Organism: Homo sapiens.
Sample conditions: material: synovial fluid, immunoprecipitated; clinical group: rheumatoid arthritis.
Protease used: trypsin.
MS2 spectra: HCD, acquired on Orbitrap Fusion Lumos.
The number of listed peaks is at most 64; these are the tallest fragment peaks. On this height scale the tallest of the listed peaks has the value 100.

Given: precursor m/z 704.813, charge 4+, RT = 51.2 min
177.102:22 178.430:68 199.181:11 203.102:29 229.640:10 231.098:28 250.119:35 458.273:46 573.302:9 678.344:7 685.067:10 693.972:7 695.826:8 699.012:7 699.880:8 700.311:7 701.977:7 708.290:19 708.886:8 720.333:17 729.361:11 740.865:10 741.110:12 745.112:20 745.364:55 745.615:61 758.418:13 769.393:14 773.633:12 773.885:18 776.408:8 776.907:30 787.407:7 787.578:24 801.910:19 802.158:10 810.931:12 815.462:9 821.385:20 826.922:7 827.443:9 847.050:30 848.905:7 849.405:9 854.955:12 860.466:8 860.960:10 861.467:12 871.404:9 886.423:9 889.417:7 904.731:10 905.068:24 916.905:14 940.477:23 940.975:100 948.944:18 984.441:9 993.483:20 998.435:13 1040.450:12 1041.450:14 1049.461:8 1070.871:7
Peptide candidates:
1. NYC(cam)RNPDAEIRPWC(cam)YTM(ox)DPSVR, 90%
Elemental formula: C119H178N36O38S3
Calculated monoisotopic mass: 2815.2265 Da
Explained intensity: 24%
Bond coverage: 9 of 21
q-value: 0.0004
From protein: Apolipoprotein(a) (LPA, P08519)
Observed mass: 2815.223 Da
Order not fixed by the main ion series: N1-Y2, C3-N5, P6-D7, A8-E9, I10-C14, P19-R22
Ions assigned: [(458.273, "y4"), (229.640, "y4^2+"), (573.302, "y5"), (720.333, "y6"), (821.385, "y7"), (984.441, "y8"), (848.905, "y13^2+"), (948.944, "y15^2+"), (847.050, "y20^3+"), (708.290, "b5"), (916.905, "b14^2+"), (998.435, "b15^2+"), (1040.450, "b16-NH3^2+"), (250.119, "a2"), (700.311, "parent-H2O^4+"), (849.405, "y13^2+ M+1")]